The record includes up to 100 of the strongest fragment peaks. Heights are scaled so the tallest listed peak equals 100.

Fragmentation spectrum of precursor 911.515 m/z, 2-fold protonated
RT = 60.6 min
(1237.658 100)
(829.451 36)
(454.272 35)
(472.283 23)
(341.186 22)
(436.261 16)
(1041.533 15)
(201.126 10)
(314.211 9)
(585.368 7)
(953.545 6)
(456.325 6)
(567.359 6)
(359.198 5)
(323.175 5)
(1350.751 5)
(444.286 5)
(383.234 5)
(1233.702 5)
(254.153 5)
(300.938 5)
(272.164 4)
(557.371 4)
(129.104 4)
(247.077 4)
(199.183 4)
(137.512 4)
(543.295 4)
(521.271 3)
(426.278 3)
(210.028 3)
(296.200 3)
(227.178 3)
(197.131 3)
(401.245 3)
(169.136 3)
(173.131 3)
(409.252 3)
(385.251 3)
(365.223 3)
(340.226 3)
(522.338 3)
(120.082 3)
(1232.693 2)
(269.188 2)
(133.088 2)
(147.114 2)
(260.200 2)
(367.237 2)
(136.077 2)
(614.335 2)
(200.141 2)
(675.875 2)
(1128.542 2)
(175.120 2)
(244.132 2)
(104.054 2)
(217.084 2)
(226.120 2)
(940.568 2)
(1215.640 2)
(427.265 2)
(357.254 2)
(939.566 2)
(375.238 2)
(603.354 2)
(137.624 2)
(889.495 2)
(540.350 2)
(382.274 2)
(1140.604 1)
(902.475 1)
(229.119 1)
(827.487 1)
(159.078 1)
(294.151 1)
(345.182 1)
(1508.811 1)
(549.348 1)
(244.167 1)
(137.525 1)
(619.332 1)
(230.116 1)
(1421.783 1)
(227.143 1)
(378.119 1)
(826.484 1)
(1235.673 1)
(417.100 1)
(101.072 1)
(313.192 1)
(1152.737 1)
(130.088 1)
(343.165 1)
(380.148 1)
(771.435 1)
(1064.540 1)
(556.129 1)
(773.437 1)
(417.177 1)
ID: SLLSAIPVPDPEVESLR
Assignment confidence: confident
Next best: none found
Chemical formula: C81H136N20O27 | Calculated mass: 1820.9884 Da | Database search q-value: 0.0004 | Neutral mass: 1821.015 Da | Order not fixed by the main ion series: S1-L2, P9-D10, P11-E12, V13-E14, S15-L16
Labelled peaks:
159.078 int. SA
169.136 int. PV-CO
173.131 a2
175.120 y1
197.131 int. PV
199.183 int. LL-CO
201.126 b2
217.084 int. ES
227.178 int. LL
229.119 int. EV
254.153 int. LSA-H2O
272.164 int. LSA
296.200 b3-H2O
314.211 b3
375.238 y3
383.234 b4-H2O
385.251 int. LLSA
401.245 b4
444.286 a5
454.272 b5-H2O
472.283 b5
521.271 y9++
557.371 a6
567.359 b6-H2O
585.368 b6
603.354 y5
619.332 y11++
675.875 y12++
829.451 y7
1041.533 y9
1140.604 y10
1237.658 y11
1350.751 y12
1421.783 y13
1508.811 y14

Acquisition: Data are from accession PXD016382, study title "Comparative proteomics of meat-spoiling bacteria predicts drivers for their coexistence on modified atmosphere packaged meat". Experimental condition: material: bacterial cells; medium: meat simulation medium; time: exponential growth phase. The digestion used trypsin. Fragment spectra were generated by HCD and measured on Q Exactive HF-X.